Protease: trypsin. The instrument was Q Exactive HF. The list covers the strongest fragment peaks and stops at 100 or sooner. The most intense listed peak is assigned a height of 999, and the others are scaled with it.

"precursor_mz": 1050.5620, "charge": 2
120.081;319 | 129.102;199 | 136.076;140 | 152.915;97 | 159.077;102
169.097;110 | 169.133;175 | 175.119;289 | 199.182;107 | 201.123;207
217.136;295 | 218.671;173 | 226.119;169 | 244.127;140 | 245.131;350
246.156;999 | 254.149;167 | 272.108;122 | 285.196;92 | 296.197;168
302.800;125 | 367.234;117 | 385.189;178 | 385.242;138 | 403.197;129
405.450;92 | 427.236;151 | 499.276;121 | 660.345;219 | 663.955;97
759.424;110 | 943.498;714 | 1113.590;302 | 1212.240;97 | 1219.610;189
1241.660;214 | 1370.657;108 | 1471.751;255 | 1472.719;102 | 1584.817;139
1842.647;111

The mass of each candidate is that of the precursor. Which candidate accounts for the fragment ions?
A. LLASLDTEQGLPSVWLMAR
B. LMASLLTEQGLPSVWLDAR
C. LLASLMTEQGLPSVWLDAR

Chosen: B (LMASLLTEQGLPSVWLDAR). Tally of matched b and y ions: 3 for A, 11 for B and 9 for C.

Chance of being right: 0.99
Assignments: 159.077 AS internal; 175.119 y1; 201.123 SL internal; 217.136 a2; 245.131 b2; 246.156 y2; 385.189 b4-H2O; 385.242 ASLL internal; 403.197 b4; 660.345 y5; 759.424 y6; 943.498 y8; 1113.590 y10; 1241.660 y11; 1471.751 y13; 1584.817 y14